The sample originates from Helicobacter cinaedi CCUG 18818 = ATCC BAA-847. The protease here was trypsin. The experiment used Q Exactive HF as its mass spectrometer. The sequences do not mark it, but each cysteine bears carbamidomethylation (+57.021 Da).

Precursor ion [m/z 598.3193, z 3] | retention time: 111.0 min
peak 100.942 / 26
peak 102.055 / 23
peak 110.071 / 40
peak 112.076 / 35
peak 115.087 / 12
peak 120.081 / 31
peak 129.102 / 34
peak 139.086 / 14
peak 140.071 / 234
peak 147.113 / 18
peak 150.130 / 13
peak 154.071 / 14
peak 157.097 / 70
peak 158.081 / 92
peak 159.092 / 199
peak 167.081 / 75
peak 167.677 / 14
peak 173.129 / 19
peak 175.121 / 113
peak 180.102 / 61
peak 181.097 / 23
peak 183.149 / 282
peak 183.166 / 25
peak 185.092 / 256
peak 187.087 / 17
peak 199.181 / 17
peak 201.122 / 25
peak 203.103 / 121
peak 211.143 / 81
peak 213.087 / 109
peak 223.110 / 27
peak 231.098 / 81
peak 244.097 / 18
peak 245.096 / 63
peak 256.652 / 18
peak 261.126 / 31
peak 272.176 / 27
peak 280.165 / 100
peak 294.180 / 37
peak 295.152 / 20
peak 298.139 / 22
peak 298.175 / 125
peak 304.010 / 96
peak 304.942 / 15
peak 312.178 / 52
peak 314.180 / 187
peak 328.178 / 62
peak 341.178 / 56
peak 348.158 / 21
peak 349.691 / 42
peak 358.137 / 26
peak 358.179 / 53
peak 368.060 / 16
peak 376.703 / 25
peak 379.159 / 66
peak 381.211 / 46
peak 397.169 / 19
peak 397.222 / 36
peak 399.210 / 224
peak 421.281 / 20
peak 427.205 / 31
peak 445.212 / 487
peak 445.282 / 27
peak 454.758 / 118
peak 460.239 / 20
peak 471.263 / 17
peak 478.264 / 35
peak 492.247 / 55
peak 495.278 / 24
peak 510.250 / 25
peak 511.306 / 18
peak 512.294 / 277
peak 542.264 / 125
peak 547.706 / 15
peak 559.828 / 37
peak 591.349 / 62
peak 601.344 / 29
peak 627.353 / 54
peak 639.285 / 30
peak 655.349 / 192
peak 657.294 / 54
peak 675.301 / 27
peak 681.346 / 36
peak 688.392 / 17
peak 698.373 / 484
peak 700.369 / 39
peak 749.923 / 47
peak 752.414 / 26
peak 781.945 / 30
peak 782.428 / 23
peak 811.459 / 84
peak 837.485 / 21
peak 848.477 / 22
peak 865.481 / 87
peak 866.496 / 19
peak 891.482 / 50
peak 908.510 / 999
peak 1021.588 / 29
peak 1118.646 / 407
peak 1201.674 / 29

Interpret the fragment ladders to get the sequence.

Precursor at m/z 598.3193 and 3+, hence neutral mass 1791.936 Da.

y series, read from the C-terminus, beginning at water plus a proton (19.018):
y1 175.121: +156.103 = R
y2 312.178: +137.057 = H
y3 399.210: +87.032 = S
y4 512.294: +113.084 = L/I
y5 698.373: +186.079 = W
y6 811.459: +113.086 = L/I
y7 908.510: +97.051 = P
y8 1021.588: +113.078 = L/I
y9 1118.646: +97.058 = P
Gap from the last y ion to MH+: 674.30 = an unresolved gap

b ions, from the N-terminus, starting at a proton (1.007):
b2 231.098: +230.091 = tentatively E + T, or M + V, order unknown
b 675.301: +444.203 = an unresolved gap

These singly charged ions give only part of the sequence: <gap 230.091><gap 444.203>PLPLWLSHR. L is written for L/I.

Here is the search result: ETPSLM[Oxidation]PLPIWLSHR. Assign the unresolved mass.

The gap of 230.091 is ET, calculated 230.090.
The gap of 444.203 is PSLM[Oxidation], calculated 444.204.
The whole peptide comes to 1791.934 Da, against 1791.936 measured.

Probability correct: 99%
Ions assigned: {"a1": 102.055, "imm. H": 110.071, "internal-PS-CO": 157.097, "imm. W": 159.092, "internal-PS-H2O": 167.081, "internal-SL-CO": 173.129, "y1": 175.121, "internal-PL-CO": 183.149, "internal-PS": 185.092, "internal-SL": 201.122, "a2": 203.103, "internal-PL": 211.143, "b2-H2O": 213.087, "b2": 231.098, "internal-M[Oxidation]P": 245.096, "y4++": 256.652, "internal-LM[Oxidation]": 261.126, "internal-PSL-H2O": 280.165, "y2-NH3": 295.152, "internal-PSL": 298.175, "y2": 312.178, "y5-NH3++": 341.178, "internal-SLM[Oxidation]": 348.158, "y5++": 349.691, "internal-LM[Oxidation]P": 358.179, "b4-H2O": 397.169, "internal-PIW": 397.222, "y3": 399.210, "internal-PLPI": 421.281, "internal-PSLM[Oxidation]": 445.212, "y7++": 454.758, "internal-LM[Oxidation]PL": 471.263, "y8++": 511.306, "y4": 512.294, "internal-PSLM[Oxidation]P": 542.264, "y9++": 559.828, "internal-PSLM[Oxidation]PL": 655.349, "b6-H2O": 657.294, "b6": 675.301, "y5-NH3": 681.346, "y5": 698.373, "y6": 811.459, "y7-NH3": 891.482, "y7": 908.510, "y8": 1021.588, "y9": 1118.646}